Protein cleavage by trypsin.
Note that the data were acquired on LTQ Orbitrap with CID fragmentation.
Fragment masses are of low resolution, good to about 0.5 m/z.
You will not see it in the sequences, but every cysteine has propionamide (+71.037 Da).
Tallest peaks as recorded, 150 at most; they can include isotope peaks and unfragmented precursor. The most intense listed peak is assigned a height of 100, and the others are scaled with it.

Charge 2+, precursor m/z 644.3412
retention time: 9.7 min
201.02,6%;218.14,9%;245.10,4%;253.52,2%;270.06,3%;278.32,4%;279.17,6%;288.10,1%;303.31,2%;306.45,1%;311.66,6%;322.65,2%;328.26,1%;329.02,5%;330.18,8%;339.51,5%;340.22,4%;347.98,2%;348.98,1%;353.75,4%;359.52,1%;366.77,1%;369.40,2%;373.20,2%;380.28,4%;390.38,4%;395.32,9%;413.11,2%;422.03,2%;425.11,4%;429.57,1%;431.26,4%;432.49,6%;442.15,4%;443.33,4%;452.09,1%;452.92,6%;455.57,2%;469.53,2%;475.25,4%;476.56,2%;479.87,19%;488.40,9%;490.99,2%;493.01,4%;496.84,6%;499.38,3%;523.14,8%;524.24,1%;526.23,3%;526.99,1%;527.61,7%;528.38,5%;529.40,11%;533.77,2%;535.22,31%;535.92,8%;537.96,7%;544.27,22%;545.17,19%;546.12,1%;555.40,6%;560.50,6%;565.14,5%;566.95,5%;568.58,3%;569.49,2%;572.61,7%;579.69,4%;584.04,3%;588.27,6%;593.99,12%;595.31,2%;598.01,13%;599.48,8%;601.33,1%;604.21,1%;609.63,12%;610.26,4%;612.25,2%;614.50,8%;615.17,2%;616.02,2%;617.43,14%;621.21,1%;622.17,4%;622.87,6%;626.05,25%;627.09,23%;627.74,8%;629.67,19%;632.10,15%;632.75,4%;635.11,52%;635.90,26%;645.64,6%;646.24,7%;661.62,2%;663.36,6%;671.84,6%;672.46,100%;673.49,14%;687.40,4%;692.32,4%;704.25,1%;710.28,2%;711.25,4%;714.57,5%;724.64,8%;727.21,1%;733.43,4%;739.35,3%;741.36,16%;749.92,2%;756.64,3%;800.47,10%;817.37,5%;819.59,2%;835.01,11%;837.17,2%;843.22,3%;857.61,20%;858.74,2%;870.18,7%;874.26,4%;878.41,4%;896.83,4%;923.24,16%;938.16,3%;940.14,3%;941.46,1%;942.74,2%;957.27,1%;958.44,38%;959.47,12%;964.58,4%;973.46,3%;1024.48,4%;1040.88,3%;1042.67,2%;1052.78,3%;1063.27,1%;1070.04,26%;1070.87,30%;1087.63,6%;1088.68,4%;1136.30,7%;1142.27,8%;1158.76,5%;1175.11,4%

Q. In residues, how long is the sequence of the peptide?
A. It has 12 residues.

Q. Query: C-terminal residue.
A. K (lysine).

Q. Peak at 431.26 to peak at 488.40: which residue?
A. The two peaks differ by 57.14; this matches glycine (G), residue mass 57.02.

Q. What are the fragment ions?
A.
mz,ion
218.14,y2
672.46,y6
800.47,y7
857.61,y8
958.44,y9
479.87,y9++
1087.63,y10
544.27,y10++
431.26,b4
488.40,b5
1070.87,b10
599.48,b6-NH3
635.11,precursor-H2O++
673.49,y6 isotope
858.74,y8 isotope
959.47,y9 isotope
1088.68,y10 isotope

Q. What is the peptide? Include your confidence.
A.
  SLETGKPVEEAK (99%)

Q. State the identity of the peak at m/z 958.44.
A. mz=958.44; ion=y9; description=the last 9 residues (TGKPVEEAK), charge 1+

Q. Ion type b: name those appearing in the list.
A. b4, b5 and b10.

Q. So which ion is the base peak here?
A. The peak at m/z 672.46 comes from y6, that is, the last 6 residues (PVEEAK), charge 1+.

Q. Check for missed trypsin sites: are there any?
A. It has none.